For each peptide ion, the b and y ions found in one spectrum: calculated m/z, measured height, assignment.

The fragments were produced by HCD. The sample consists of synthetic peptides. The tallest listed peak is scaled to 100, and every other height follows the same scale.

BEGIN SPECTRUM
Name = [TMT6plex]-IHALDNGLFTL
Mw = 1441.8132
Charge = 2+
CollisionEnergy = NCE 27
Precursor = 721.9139
# Product m/z | Relative | ion
132.10 | 1 | y1
233.15 | 17 | y2
343.25 | 2 | b1
380.22 | 9 | y3
390.23 | 1 | b5++
447.26 | 4 | b6++
475.77 | 98 | b7++
480.31 | 3 | b2
532.31 | 100 | b8++
551.35 | 4 | b3
605.84 | 51 | b9++
656.37 | 25 | b10++
664.43 | 5 | b4
779.46 | 6 | b5
893.50 | 4 | b6
950.53 | 6 | b7
1063.61 | 24 | b8
1210.68 | 7 | b9
END SPECTRUM

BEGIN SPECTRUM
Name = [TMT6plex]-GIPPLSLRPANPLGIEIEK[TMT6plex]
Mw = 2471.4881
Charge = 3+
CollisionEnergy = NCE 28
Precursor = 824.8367
# Product m/z | Relative | ion
376.28 | 17 | y1
400.28 | 100 | b2
532.34 | 17 | b8++
1037.12 | 100 | y17++
END SPECTRUM

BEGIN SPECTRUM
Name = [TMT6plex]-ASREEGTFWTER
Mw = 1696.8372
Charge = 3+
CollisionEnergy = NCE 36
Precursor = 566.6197
# Product m/z | Relative | ion
175.12 | 100 | y1
272.67 | 17 | b3++
296.15 | 1 | y4++
301.21 | 7 | b1
304.16 | 8 | y2
337.20 | 10 | b4++
369.68 | 3 | y5++
388.24 | 9 | b2
401.72 | 30 | b5++
405.21 | 28 | y3
430.23 | 4 | b6++
480.75 | 14 | b7++
554.29 | 40 | b8++
591.29 | 47 | y4
647.32 | 32 | b9++
655.81 | 2 | y10++
697.85 | 27 | b10++
699.33 | 5 | y11++
738.36 | 31 | y5
762.37 | 41 | b11++
802.43 | 2 | b5
839.40 | 12 | y6
896.43 | 37 | y7
960.49 | 3 | b7
1025.47 | 13 | y8
1107.56 | 10 | b8
1154.51 | 10 | y9
1293.64 | 1 | b9
END SPECTRUM

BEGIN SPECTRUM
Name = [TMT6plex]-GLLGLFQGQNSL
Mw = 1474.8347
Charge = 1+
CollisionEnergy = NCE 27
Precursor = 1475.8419
# Product m/z | Relative | ion
287.19 | 4 | b1
333.18 | 2 | y3
400.28 | 21 | b2
513.36 | 52 | b3
518.26 | 3 | y5
570.38 | 25 | b4
646.32 | 7 | y6
683.47 | 77 | b5
793.38 | 10 | y7
830.53 | 83 | b6
906.47 | 4 | y8
958.59 | 100 | b7
963.49 | 12 | y9
1015.61 | 35 | b8
1076.57 | 11 | y10
1143.67 | 56 | b9
1189.66 | 4 | y11
1257.72 | 48 | b10
1344.75 | 36 | b11
END SPECTRUM